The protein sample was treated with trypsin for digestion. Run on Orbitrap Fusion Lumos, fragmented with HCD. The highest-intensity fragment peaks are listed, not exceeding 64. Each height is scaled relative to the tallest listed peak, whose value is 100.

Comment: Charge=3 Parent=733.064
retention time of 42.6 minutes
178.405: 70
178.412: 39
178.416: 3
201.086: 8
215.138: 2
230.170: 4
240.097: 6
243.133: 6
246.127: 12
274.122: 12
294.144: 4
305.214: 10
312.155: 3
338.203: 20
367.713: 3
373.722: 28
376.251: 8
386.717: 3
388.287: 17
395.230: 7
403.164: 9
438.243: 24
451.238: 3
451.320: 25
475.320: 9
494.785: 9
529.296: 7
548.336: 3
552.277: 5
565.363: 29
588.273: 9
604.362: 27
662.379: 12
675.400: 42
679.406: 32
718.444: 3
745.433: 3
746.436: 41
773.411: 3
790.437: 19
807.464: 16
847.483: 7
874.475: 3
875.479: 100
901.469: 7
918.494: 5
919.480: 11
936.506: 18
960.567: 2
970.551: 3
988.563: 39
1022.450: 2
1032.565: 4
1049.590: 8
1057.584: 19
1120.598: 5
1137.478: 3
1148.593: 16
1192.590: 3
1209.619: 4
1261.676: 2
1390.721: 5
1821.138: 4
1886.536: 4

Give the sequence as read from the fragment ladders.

Neutral precursor mass: 2196.170 Da, from m/z 733.064 at charge 3+.

y ladder, starting at 19.018 for water plus a proton, read from the C-terminus:
y1 451.320: +432.302 = K(+304.21)
y2 565.363: +114.043 = N
y3 679.406: +114.043 = N
y4 807.464: +128.058 = Q
y5 936.506: +129.042 = E
y6 1049.590: +113.084 = L/I
y7 1209.619: +160.029 = C(+57.02)
Step from the last y ion to MH+: 987.56 = an unresolved gap

b series (read from the N-terminus; start 1.007, a proton):
b1 376.251: +375.244 = A with the terminal +304.21
b2 475.320: +99.069 = V
b3 604.362: +129.042 = E
b4 675.400: +71.038 = A
b5 746.436: +71.036 = A
b6 875.479: +129.043 = E
b7 988.563: +113.084 = L/I
b8 1148.593: +160.030 = C(+57.02)
b9 1261.676: +113.083 = L/I
b10 1390.721: +129.045 = E

The matched sequence, (tmtpro)-AVEAAELC(cam)LEQNNK(tmtpro), has a theoretical mass of 2196.171 Da. Caveat: nothing in these steps tells L from I.

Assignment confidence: 0.99
Fragment matches: 201.09 -> int EA, 215.14 -> int EL-CO, 243.13 -> int EL, 246.13 -> int LC(cam)-CO, 274.12 -> int LC(cam), 305.21 -> whole tag, 376.25 -> b1, 403.16 -> int ELC(cam), 451.32 -> y1, 475.32 -> b2, 548.34 -> y2-NH3, 565.36 -> y2, 604.36 -> b3, 662.38 -> y3-NH3, 675.40 -> b4, 679.41 -> y3, 718.44 -> a5, 746.44 -> b5, 790.44 -> y4-NH3, 807.46 -> y4, 847.48 -> a6, 875.48 -> b6, 918.49 -> y5-H2O, 919.48 -> y5-NH3, 936.51 -> y5, 960.57 -> a7, 970.55 -> b7-H2O, 988.56 -> b7, 1032.57 -> y6-NH3, 1049.59 -> y6, 1120.60 -> a8, 1148.59 -> b8, 1192.59 -> y7-NH3, 1209.62 -> y7, 1261.68 -> b9, 1390.72 -> b10